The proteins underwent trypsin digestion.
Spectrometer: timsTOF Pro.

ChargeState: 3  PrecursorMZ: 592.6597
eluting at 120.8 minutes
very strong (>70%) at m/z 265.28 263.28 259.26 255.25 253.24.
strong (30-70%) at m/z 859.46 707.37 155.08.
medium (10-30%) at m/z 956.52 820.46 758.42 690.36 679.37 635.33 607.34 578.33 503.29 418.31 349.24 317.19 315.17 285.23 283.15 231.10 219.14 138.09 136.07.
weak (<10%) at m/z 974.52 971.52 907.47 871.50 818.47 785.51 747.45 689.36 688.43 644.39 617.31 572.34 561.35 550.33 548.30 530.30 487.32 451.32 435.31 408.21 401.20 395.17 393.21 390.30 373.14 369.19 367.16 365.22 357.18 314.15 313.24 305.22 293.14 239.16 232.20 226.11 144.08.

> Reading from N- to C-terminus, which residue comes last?
It is arginine (R).

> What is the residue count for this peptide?
Residue count: 13.

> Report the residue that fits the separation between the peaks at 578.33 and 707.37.
Gap of 129.04 observed, consistent with residue mass 129.04 for glutamate (E).

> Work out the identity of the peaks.
707.37 b3, 859.46 y8, 578.33 b2, 956.52 y9, 679.37 a3, 503.29 y4, 820.46 b4, 390.30 a1, 689.36 y6, 550.33 a2, 974.52 b6, 393.21 y7-NH3²⁺, 305.22 tag ion

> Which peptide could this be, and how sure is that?
  (tmtpro)-IC(cam)ELPGLADQVTR 0.99

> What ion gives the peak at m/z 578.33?
The ion b2 accounts for m/z 578.33: the first 2 residues (IC), charge 1+.